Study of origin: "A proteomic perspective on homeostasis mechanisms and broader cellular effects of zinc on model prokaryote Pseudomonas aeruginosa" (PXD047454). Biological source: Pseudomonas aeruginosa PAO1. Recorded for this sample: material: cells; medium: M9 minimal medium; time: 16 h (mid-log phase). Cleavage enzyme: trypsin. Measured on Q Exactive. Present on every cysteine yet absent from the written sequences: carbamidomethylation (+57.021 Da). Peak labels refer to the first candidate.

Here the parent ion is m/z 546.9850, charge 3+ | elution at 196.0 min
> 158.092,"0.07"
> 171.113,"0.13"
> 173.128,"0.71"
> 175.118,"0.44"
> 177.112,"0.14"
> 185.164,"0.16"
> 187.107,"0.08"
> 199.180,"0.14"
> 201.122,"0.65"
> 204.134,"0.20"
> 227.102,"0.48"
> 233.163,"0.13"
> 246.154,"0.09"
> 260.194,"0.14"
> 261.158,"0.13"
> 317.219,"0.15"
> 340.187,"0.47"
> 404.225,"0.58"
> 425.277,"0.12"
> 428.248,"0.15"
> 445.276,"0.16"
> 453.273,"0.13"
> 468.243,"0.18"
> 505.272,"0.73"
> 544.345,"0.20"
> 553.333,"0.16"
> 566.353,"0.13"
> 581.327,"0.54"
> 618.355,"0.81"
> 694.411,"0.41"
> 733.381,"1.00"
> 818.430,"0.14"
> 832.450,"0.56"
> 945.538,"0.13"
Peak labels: y1 +R at 175.118, y2 +A at 246.154, y4 +SA at 404.225, y5 +T at 505.272, y6 +L at 618.355, y7 +D at 733.381, y8 +V at 832.450, y9 +L at 945.538, b2 +LG at 171.113, b5 +APE at 468.243, b6 +L at 581.327, b7 +I at 694.411, y1-NH3 at 158.092, a6 at 553.333, int PE at 227.102, int PEL at 340.187, int PELI at 453.273, int PELIL at 566.353
Best candidate: LGAPELILVDLTSAAR - high, 99%
Modified residues: none | Elemental formula: C73H127N19O23 | Calculated monoisotopic mass: 1637.9352 Da | Precursor error: -1.2 ppm | Share of listed intensity explained: 68% | Bonds covered: 11 of 15 | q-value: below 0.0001 | Precursor neutral mass: 1637.933 Da